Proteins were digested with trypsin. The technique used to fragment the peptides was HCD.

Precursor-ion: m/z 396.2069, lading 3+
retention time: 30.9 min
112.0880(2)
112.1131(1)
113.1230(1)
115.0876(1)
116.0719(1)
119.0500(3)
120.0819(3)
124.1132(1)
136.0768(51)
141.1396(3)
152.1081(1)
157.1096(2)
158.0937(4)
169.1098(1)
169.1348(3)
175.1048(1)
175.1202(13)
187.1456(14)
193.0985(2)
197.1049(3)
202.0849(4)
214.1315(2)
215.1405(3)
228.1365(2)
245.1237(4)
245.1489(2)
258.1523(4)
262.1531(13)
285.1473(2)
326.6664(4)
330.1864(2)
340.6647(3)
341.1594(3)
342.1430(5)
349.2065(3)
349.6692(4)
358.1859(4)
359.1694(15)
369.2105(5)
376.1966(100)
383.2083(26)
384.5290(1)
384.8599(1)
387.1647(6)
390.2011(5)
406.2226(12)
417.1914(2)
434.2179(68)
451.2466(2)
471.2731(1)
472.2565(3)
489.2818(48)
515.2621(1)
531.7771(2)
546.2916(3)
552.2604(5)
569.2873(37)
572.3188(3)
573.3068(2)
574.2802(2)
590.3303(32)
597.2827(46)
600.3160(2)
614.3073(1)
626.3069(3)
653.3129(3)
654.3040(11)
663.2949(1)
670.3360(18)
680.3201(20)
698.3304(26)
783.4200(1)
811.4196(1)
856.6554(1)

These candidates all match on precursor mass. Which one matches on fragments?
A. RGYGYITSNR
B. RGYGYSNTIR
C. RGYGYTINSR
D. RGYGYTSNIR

C fits best. b and y ions matched: 7 for A, 5 for B, 11 for C and 8 for D.

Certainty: confident, 99%
Labelled peaks: 376.1966 is y3, 434.2179 is b4, 136.0768 is immonium Y, 489.2818 is y4, 597.2827 is b5, 569.2873 is a5, 590.3303 is y5, 698.3304 is b6, 680.3201 is b6-H2O, 670.3360 is a6, 359.1694 is y3-NH3, 187.1456 is int(TI-CO), 175.1202 is y1, 262.1531 is y2, 406.2226 is a4, 390.2011 is precursor-H2O+++, 358.1859 is y3-H2O, 245.1237 is y2-NH3, 158.0937 is y1-NH3, 202.0849 is int(NS), 349.6692 is b6++, 472.2565 is y4-NH3, 341.1594 is b6-NH3++, 215.1405 is int(TI), 572.3188 is y5-H2O, 197.1049 is b2-NH3, 340.6647 is b6-H2O++, 573.3068 is y5-NH3, 112.0880 is immonium R-NH3, 157.1096 is y1-H2O, 417.1914 is b4-NH3, 214.1315 is b2, 228.1365 is int(IN), 783.4200 is a7, 811.4196 is b7, 471.2731 is y4-H2O